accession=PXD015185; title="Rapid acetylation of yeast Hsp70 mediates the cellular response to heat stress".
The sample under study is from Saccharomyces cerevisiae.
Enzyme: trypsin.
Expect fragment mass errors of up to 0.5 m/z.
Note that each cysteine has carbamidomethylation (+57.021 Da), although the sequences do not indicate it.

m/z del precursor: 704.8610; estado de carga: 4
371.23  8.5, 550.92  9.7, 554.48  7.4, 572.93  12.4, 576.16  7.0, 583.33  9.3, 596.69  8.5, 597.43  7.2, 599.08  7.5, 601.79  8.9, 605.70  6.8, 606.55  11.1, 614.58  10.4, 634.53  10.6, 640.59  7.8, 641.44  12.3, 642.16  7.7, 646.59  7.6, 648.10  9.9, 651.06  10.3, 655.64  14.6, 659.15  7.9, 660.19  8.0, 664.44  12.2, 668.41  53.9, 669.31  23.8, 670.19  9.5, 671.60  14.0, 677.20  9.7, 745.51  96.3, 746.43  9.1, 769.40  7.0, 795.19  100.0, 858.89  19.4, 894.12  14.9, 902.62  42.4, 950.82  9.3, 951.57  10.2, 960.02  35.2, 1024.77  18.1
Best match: LRDLGITEDSQVDWDELAALKPGM[Oxidation]K
Match confidence: probable
Close rivals: none close
Molecular formula: C122H198N32O42S
Bond coverage: 8 of 24
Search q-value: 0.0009
Protein: DNA-binding protein REB1 (REB1, P21538)
Position in protein: 740-764
Precursor neutral mass: 2815.415 Da
Labelled peaks:
371.23  8.5 ?, 550.92  9.7 b10(2+), 554.48  7.4 ?, 572.93  12.4 ?, 576.16  7.0 y5, 583.33  9.3 ?, 596.69  8.5 ?, 597.43  7.2 ?, 599.08  7.5 ?, 601.79  8.9 ?, 605.70  6.8 ?, 606.55  11.1 ?, 614.58  10.4 ?, 634.53  10.6 ?, 640.59  7.8 ?, 641.44  12.3 ?, 642.16  7.7 ?, 646.59  7.6 ?, 648.10  9.9 ?, 651.06  10.3 ?, 655.64  14.6 ?, 659.15  7.9 ?, 660.19  8.0 ?, 664.44  12.2 b12(2+), 668.41  53.9 b6, 669.31  23.8 b6 13C, 670.19  9.5 ?, 671.60  14.0 ?, 677.20  9.7 ?, 745.51  96.3 y13(2+), 746.43  9.1 ?, 769.40  7.0 b7, 795.19  100.0 y14(2+), 858.89  19.4 y15(2+), 894.12  14.9 ?, 902.62  42.4 y16(2+), 950.82  9.3 ?, 951.57  10.2 ?, 960.02  35.2 y17(2+), 1024.77  18.1 y18(2+)